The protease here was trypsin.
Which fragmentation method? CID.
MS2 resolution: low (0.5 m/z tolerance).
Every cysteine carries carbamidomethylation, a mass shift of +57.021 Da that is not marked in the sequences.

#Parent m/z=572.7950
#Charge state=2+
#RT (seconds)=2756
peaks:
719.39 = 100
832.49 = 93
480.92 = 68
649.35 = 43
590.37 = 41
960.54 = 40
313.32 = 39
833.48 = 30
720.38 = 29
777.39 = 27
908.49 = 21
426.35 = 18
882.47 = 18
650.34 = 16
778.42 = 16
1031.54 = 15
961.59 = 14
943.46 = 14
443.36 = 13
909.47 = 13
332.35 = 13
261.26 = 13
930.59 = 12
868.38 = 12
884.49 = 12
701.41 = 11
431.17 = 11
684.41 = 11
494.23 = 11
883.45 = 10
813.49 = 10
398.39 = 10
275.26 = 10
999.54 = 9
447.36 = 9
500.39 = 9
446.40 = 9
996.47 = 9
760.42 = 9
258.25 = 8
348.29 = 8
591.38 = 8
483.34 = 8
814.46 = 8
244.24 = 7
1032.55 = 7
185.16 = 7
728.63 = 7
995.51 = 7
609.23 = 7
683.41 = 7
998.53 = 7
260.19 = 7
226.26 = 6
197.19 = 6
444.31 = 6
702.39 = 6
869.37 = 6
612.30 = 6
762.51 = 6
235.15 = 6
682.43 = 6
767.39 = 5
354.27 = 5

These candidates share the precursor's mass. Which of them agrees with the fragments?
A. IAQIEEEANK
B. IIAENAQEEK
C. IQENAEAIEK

Candidate A: IAQIEEEANK. How many b and y ions match? 15 for A, 4 for B and 3 for C.

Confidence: 99%
Peak assignments:
y2 +NK	261.26
y3 +A	332.35
y5 +EE	590.37
y6 +E	719.39
y7 +I	832.49
y8 +Q	960.54
y8^2	480.92
y9 +A	1031.54
b2 +IA	185.16
b3 +Q	313.32
b4 +I	426.35
b6 +EE	684.41
b7 +E	813.49
b8 +A	884.49
b9 +N	998.53
y2-NH3	244.24
y4-H2O	443.36
y6-H2O	701.41
a4	398.39
y5 isotope	591.38
y6 isotope	720.38
y7 isotope	833.48
y8 isotope	961.59
y9 isotope	1032.55